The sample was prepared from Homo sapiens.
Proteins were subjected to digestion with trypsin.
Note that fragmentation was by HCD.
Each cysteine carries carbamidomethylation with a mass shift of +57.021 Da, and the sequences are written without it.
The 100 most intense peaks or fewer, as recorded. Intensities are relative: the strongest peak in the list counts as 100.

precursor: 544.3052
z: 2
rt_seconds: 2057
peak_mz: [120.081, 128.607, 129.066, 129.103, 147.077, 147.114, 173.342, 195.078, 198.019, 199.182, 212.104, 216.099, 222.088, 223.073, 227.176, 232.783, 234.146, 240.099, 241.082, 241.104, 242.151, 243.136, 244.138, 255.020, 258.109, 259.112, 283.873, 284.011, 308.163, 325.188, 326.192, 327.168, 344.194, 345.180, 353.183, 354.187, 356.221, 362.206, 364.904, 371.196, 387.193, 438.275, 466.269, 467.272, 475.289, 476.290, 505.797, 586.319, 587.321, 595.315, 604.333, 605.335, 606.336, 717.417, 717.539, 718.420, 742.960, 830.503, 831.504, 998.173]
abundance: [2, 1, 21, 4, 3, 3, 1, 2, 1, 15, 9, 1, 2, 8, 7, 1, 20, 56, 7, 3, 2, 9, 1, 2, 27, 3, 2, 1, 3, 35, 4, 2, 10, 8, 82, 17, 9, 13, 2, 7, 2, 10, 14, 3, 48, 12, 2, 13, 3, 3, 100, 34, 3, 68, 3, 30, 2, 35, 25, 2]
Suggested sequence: EQIIELQSK
Estimated probability: 0.99
Modified residues: none
Precursor mass error: +3.5 ppm
Bond coverage: 7 of 8
Species: Homo sapiens
Observed mass: 1086.596 Da
Stretches of unproven order: E1-Q2
Labelled peaks: 604.33 -> y5, 353.18 -> b3-H2O, 717.42 -> y6, 240.10 -> b2-H2O, 475.29 -> y4, 830.50 -> y7, 605.34 -> y5 isotope, 718.42 -> y6 isotope, 258.11 -> b2, 831.50 -> y7 isotope, 234.15 -> y2, 354.19 -> b3-H2O isotope, 199.18 -> int(II-CO), 466.27 -> b4-H2O, 586.32 -> y5-H2O, 362.21 -> y3, 476.29 -> y4 isotope, 344.19 -> y3-H2O, 356.22 -> int(IIE), 243.14 -> int(IE), 345.18 -> y3-NH3, 371.20 -> b3, 227.18 -> int(II), 241.08 -> b2-NH3, 129.10 -> y1-H2O, 587.32 -> y5-H2O isotope, 147.11 -> y1, 595.32 -> b5-H2O, 259.11 -> b2 isotope, 606.34 -> y5 2nd isotope, 467.27 -> b4-H2O isotope, 241.10 -> b2-H2O isotope, 242.15 -> int(QI), 244.14 -> int(IE) isotope, 216.10 -> int(QS)